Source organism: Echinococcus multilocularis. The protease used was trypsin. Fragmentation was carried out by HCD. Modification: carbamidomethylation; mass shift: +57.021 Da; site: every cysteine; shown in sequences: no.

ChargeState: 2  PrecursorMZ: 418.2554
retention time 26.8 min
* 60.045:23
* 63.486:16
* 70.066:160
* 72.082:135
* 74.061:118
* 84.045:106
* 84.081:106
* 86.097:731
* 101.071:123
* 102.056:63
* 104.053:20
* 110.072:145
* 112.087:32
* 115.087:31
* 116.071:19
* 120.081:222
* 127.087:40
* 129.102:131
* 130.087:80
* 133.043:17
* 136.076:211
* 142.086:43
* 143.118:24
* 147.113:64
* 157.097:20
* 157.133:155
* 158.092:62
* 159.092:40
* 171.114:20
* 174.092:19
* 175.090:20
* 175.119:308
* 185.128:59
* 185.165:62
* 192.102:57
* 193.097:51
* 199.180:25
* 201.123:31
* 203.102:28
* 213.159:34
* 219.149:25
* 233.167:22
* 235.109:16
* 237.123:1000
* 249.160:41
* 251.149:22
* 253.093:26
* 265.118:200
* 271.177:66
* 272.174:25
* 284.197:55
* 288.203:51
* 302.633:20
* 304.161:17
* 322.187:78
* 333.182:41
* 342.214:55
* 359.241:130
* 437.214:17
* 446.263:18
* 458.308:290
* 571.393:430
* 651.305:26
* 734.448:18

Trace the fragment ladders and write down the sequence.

The uncharged mass of the precursor at m/z 418.2554 (2+) is 834.496 Da.

Start at 19.018 (water plus a proton) and follow the y series from the C-terminus:
y1 175.119: +156.101 = R
y2 288.203: +113.084 = L/I
y3 359.241: +71.038 = A
y4 458.308: +99.067 = V
y5 571.393: +113.085 = L/I
From: last y ion; to: whole peptide (MH+); difference: 264.11 = a gap consistent with T + Y

Reading, N- to C-terminus: [264.11 Da]LVALR (unresolved stretches are given as masses). Mass does not tell L from I, so L stands for either.

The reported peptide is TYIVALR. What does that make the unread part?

264.11: TY, 264.111 by calculation
The peptide's calculated mass is 834.496 Da.

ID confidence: 0.99
Annotated peaks:
| m/z | ion |
|---|---|
| 237.123 | a2 |
| 86.097 | imm L/I |
| 571.393 | y5 |
| 175.119 | y1 |
| 458.308 | y4 |
| 136.076 | imm Y |
| 265.118 | b2 |
| 157.133 | AL-CO internal |
| 72.082 | imm V |
| 359.241 | y3 |
| 74.061 | a1 |
| 271.177 | y2-NH3 |
| 185.165 | IV-CO internal |
| 158.092 | y1-NH3 |
| 185.128 | AL internal |
| 342.214 | y3-NH3 |
| 284.197 | IVA internal |
| 288.203 | y2 |
| 213.159 | IV internal |
| 112.087 | imm R-NH3 |
| 143.118 | VA-CO internal |
| 171.114 | VA internal |